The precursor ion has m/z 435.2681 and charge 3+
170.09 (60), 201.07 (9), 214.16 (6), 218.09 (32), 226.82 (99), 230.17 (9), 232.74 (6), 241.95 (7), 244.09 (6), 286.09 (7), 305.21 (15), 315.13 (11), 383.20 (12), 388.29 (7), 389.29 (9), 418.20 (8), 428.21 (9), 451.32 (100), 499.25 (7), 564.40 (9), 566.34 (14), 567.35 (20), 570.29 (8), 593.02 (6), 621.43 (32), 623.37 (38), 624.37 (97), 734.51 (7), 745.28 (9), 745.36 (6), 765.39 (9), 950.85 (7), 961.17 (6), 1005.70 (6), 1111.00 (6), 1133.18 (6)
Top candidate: AGDIAAAIGLK[TMTpro]
Est. probability: 99%
Calculated monoisotopic mass: 1302.7832 Da; Intensity explained: 27%; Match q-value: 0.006
Ion assignments:
244.09,b3+
305.21,intact tag
428.21,b5+
451.32,y1+
499.25,b6+
564.40,y2+
570.29,b7+
621.43,y3+
734.51,y4+

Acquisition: Proteolysis: trypsin. The experiment used Orbitrap Fusion Lumos as its mass spectrometer.